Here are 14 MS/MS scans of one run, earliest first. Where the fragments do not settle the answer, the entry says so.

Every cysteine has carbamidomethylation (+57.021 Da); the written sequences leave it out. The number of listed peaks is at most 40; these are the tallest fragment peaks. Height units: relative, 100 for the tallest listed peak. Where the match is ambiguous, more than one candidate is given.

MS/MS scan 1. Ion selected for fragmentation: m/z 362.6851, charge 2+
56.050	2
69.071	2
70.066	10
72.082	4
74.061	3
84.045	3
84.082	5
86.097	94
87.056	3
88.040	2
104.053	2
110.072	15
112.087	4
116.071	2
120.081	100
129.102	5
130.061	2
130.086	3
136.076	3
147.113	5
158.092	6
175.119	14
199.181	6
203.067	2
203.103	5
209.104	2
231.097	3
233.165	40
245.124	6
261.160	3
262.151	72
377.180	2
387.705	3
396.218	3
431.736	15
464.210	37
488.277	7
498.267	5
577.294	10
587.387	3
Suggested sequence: no peptide assigned

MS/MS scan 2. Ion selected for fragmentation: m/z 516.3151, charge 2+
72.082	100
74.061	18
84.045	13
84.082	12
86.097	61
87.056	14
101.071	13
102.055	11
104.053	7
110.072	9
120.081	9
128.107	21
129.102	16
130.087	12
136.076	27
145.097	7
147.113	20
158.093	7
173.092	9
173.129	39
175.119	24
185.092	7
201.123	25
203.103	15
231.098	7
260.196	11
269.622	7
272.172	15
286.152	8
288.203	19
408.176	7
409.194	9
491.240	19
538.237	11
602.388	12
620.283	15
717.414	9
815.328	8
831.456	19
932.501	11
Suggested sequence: unassigned

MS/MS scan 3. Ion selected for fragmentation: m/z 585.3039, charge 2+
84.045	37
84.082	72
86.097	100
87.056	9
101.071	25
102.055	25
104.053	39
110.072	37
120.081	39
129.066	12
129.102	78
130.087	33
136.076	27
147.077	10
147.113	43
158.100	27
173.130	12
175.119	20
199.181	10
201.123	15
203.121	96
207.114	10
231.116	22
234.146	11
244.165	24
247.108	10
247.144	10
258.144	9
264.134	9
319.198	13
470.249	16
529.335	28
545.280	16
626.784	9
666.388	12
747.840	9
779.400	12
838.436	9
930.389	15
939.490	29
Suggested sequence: QYVFQTQQK - 0.50
Ion assignments:
* 84.045 = immonium Q-NH3
* 84.082 = immonium K-NH3
* 101.071 = a1
* 120.081 = immonium F
* 129.102 = y1-H2O
* 130.087 = y1-NH3
* 136.076 = immonium Y
* 147.113 = y1
* 258.144 = y2-NH3
* 264.134 = a2
* 779.400 = y6

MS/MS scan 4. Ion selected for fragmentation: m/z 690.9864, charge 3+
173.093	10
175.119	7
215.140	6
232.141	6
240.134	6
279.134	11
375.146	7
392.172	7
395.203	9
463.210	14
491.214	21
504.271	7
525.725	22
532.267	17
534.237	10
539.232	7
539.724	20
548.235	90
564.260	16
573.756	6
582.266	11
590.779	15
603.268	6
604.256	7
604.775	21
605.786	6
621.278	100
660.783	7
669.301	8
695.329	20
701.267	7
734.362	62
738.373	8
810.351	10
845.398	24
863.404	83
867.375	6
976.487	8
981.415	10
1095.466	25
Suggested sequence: unassigned

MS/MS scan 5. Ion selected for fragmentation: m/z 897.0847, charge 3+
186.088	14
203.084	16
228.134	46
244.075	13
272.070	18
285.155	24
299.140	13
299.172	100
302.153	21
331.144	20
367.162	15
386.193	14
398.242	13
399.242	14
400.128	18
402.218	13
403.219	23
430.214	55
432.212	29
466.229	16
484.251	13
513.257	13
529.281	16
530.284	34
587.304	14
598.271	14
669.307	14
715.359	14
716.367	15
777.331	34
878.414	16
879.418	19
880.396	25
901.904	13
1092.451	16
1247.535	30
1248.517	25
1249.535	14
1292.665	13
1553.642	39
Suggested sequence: no reliable match

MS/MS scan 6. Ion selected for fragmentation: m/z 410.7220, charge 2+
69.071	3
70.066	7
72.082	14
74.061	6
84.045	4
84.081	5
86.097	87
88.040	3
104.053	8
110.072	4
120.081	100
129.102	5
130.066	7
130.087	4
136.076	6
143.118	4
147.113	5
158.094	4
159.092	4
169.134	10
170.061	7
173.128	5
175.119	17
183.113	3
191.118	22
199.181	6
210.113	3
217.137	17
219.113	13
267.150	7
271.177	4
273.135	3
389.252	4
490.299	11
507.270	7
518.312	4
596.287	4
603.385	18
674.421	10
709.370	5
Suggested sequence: CGLTTLR - 0.75
Ion assignments:
* 74.061 = immonium T
* 86.097 = immonium L/I
* 158.094 = y1-NH3
* 175.119 = y1
* 271.177 = y2-NH3
* 389.252 = y3
* 490.299 = y4
* 603.385 = y5

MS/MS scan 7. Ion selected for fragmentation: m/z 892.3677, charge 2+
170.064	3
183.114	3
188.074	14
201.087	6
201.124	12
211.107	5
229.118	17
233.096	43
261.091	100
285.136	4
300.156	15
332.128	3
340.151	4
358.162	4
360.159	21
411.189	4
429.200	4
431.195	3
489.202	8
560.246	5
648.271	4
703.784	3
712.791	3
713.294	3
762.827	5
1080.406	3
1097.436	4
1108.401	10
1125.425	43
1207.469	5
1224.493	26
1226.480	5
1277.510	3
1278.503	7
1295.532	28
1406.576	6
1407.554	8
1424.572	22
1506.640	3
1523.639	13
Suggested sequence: unassigned

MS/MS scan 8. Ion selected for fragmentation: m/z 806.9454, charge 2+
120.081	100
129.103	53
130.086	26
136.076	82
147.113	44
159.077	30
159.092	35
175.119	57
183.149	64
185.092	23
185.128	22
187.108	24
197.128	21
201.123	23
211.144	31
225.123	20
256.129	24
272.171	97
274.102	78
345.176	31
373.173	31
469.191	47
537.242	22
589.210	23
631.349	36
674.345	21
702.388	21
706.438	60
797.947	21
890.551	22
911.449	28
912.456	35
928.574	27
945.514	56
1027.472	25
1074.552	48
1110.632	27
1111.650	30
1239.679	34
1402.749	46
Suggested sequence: no peptide assigned

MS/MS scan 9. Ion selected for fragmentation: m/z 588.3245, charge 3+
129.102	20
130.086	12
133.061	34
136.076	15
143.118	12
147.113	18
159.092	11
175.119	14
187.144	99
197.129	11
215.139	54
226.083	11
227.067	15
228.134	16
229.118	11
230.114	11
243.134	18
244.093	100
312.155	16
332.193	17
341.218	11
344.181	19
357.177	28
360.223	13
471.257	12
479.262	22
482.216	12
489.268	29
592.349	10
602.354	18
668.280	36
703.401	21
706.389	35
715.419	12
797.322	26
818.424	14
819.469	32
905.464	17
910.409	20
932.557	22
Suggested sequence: none found

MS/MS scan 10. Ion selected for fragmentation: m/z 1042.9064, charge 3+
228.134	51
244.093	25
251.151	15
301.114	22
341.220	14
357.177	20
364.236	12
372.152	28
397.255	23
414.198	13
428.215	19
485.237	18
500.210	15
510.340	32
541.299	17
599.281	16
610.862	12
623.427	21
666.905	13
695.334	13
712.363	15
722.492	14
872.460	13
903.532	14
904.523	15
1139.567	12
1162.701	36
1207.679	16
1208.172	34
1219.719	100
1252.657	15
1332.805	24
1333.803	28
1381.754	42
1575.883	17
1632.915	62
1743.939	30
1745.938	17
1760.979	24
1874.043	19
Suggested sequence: unassigned

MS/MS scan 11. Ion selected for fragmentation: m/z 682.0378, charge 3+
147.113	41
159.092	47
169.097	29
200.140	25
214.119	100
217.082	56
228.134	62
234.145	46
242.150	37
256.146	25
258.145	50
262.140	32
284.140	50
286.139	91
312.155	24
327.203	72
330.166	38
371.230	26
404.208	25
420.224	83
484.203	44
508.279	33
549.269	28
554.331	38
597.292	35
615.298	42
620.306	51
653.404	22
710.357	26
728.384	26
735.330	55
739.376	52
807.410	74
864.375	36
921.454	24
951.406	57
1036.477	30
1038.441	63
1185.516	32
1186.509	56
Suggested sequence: no confident match

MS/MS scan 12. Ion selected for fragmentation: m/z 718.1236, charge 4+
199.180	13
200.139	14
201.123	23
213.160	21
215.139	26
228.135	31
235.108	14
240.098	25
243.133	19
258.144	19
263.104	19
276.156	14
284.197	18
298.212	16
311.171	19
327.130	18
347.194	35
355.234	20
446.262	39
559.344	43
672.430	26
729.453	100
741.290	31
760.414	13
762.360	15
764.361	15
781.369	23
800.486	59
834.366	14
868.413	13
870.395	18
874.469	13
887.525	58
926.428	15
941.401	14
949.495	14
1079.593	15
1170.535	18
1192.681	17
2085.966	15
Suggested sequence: ALLNGATDEELEQHFSNISAGLLVAEK - 0.90
Precursor mass error: +5.1 ppm
Ion assignments:
* 200.139 = internal LN-CO
* 201.123 = internal IS
* 213.160 = internal LV
* 215.139 = internal EL-CO
* 228.135 = internal LN
* 235.108 = internal FS
* 243.133 = internal EL
* 258.144 = y2-H2O
* 276.156 = y2
* 284.197 = internal GLL
* 298.212 = b3
* 347.194 = y3
* 355.234 = internal AGLL
* 446.262 = y4
* 559.344 = y5
* 672.430 = y6
* 729.453 = y7
* 800.486 = y8
* 868.413 = b9-NH3
* 887.525 = y9
* 926.428 = b17-H2O²⁺

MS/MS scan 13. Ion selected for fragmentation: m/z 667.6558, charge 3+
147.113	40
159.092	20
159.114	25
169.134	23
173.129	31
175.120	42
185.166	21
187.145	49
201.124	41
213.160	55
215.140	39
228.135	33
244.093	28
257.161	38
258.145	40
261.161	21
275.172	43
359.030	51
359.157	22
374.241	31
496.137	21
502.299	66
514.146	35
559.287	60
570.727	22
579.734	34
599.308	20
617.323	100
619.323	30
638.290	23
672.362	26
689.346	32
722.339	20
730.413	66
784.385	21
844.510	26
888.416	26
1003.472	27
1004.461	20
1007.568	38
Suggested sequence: no peptide assigned

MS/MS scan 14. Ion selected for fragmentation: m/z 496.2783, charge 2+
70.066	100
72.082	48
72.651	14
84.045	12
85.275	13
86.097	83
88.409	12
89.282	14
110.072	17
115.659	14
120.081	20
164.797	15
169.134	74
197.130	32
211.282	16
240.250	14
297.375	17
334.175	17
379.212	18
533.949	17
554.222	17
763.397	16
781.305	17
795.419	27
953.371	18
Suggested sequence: unknown

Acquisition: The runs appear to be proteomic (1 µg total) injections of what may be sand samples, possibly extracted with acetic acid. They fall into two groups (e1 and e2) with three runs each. The digestion used trypsin. The data were collected using HCD fragmentation.